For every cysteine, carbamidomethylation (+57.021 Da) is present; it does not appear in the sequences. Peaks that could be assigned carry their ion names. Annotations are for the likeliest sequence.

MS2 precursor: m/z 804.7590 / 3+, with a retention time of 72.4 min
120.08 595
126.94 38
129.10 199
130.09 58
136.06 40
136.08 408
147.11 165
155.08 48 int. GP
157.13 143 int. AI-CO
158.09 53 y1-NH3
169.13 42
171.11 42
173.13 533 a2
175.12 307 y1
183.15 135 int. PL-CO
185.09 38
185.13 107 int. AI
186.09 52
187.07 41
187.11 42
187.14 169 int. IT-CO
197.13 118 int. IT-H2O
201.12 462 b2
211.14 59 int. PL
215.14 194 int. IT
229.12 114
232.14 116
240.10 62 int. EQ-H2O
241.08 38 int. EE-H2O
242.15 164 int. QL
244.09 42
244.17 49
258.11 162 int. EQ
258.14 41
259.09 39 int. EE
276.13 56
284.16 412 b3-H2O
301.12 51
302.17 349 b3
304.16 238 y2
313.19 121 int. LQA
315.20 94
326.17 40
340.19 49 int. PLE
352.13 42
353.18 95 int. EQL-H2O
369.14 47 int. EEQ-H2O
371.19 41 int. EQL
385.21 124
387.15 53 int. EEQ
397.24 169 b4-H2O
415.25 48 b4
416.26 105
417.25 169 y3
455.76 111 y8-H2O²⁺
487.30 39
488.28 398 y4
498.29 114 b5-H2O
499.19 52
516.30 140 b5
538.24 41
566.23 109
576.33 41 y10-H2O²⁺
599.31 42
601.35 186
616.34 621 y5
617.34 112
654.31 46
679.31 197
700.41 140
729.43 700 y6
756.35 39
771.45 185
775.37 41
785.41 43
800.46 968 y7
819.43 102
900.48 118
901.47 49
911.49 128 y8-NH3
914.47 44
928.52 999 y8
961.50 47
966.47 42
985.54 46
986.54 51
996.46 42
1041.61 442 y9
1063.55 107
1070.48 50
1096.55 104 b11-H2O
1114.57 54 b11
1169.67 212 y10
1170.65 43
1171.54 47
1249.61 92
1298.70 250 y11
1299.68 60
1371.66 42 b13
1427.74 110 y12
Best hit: SITLTSN[Deamidated]GPLEEQLQAIQALER (good, 95%)
Elemental formula: C103H174N28O38; Calculated monoisotopic mass: 2411.2544 Da; Mass error: +0.3 ppm; Intensity explained: 67%; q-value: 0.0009; Neutral mass: 2411.255 Da; Order taken from the database: S1-I2, S6-L10

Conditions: The protease here was trypsin. The spectra were recorded with HCD fragmentation.